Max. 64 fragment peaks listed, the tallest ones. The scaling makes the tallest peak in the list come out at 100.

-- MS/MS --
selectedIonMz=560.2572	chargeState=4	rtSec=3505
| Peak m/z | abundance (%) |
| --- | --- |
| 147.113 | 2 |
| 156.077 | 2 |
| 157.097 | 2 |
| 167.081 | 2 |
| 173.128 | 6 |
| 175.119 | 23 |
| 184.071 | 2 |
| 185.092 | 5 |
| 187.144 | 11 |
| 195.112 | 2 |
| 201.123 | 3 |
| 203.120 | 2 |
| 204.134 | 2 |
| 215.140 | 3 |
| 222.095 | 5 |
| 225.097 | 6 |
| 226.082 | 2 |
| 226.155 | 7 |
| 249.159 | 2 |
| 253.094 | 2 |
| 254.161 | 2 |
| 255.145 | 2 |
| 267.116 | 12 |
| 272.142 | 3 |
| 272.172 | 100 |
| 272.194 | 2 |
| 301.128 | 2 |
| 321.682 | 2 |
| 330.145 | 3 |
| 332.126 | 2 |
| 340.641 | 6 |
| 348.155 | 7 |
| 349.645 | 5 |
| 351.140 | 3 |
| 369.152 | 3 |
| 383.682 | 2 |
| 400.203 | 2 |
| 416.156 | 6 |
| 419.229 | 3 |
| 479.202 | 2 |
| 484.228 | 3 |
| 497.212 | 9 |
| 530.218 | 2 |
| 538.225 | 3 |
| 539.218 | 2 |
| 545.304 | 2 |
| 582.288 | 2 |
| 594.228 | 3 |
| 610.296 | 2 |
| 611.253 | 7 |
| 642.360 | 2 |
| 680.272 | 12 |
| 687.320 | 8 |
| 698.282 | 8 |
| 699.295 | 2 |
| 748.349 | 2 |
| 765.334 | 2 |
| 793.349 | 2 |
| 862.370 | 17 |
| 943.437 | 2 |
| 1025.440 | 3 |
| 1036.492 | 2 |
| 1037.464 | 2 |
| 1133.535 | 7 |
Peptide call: HSGSQNSIMYPSYVYHDPR
P(correct): 99%
PTMs: none
Molecular formula: C98H140N28O31S
Calculated mass: 2236.9960 Da
Intensity explained: 68%
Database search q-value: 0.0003
Protein match: Matrix metallopeptidase 26 (MMP26, A0A3Q2I1S9)
Location: 218-236
Organism: Equus caballus
Observed mass: 2237.000 Da
Stretches of unproven order: H1-S2, G3-S4, I8-Y10, S12-V14, Y15-D17
Peak labels:
  157.097 internal-PS-CO
  167.081 internal-PS-H2O
  173.128 internal-SI-CO
  175.119 y1
  185.092 internal-PS
  201.123 internal-SI
  225.097 b2
  253.094 internal-HD
  254.161 y2-H2O
  255.145 y2-NH3
  272.172 y2
  301.128 internal-YH
  330.145 internal-YPS-H2O
  340.641 b7-H2O 2+
  348.155 internal-YPS
  349.645 b7 2+
  351.140 b4-H2O
  369.152 b4
  416.156 internal-YHD
  479.202 b5-H2O
  497.212 b5
  594.228 b6-NH3
  611.253 b6
  680.272 b7-H2O
  687.320 y5
  698.282 b7
  793.349 b8-H2O
  1036.492 y8
  1133.535 y9

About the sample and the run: Sampled organism(s): Equus caballus. The peptides come from proteins digested with trypsin. Peptide fragmentation: HCD.